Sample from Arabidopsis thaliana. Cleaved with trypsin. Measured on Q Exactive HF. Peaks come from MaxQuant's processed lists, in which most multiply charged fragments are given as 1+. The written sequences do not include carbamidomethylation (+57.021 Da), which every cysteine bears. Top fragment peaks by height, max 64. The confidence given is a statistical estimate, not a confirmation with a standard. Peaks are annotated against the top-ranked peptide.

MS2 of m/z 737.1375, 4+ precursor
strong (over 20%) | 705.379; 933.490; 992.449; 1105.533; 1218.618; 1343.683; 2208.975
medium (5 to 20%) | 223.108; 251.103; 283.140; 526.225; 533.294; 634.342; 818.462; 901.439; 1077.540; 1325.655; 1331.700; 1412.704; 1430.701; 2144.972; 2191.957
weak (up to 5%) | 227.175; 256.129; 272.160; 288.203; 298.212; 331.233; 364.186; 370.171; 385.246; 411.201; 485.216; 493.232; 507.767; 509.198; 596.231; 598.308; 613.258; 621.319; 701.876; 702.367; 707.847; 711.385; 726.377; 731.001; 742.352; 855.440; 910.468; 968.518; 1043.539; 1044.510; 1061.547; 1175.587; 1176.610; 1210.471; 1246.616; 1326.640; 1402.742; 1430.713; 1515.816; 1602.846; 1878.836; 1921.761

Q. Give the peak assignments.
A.
mz,ion
331.233,y3 +AIK
533.294,y5 +SD
634.342,y6 +T
705.379,y7 +A
818.462,y8 +L
933.490,y9 +D
1061.547,y10 +Q
1175.587,y11 +N
1246.616,y12 +A
1343.683,y13 +P
1430.713,y14 +S
251.103,b2 +SY
364.186,b3 +I
493.232,b4 +E
621.319,b5 +K
992.449,b8 +PNC
1105.533,b9 +I
1218.618,b10 +I
1331.700,b11 +L
1402.742,b12 +A
701.876,b12++
1515.816,b13 +I
1602.846,b14 +S
1043.539,y10-H2O
1044.510,y10-NH3
1325.655,y13-H2O
1326.640,y13-NH3
1412.704,y14-H2O
223.108,a2
1077.540,a9
227.175,int II
256.129,int SPA
272.160,int AIS
283.140,int PAN
298.212,int ILA
370.171,int SPAN
385.246,int LAIS
411.201,int PANQ
485.216,int PNCI
526.225,int PANQD
711.385,int PNCIIL

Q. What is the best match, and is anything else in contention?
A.
1. SYIEKPNCIILAISPANQDLATSDAIK, probability 0.99

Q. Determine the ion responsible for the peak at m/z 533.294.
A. The ion observed at m/z 533.294 is y5. It represents the last 5 residues (SDAIK), charge 1+.

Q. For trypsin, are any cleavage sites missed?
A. Count: 0.

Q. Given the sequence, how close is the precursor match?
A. We calculate m/z 737.1377, so the error is -0.2 ppm.

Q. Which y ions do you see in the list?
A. y3, y5, y6, y7, y8, y9, y10, y11, y12, y13 and y14.